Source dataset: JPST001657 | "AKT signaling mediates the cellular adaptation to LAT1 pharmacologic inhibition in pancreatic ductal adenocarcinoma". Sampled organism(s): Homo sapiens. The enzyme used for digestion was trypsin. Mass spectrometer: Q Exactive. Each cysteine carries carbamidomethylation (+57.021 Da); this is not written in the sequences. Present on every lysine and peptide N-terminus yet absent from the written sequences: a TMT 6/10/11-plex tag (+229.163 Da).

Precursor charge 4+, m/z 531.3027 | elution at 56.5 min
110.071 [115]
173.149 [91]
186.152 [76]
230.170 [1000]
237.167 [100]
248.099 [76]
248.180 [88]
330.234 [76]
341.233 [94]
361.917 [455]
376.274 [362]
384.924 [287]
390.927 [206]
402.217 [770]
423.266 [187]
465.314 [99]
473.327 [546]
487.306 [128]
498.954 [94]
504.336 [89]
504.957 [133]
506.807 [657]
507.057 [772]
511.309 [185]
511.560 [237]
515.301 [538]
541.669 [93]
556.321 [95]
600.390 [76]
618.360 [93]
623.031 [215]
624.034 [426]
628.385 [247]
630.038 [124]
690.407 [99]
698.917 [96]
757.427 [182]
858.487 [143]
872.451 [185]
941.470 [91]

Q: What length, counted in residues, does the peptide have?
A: The peptide is 12 residues long.

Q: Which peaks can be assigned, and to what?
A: 230.170 -> tag ion | 237.167 -> y2++ | 361.917 -> y5+++ | 376.274 -> y1 | 402.217 -> b2 | 473.327 -> y2 | 487.306 -> a3 | 506.807 -> parent-H3PO4++++ | 507.057 -> parent-H3PO4++++ iso1 | 515.301 -> b3 | 600.390 -> a4 | 628.385 -> b4 | 698.917 -> y8-H3PO4++ | 757.427 -> b5 | 872.451 -> b6 | 941.470 -> b7-H3PO4

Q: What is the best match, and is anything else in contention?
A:
1) GDLLEDS[Phospho]PKRPK: 0.99

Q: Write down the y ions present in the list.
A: y1, y2 and y5.

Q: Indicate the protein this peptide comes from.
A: Hepatoma-derived growth factor (HDGF, P51858), residues 159 to 170.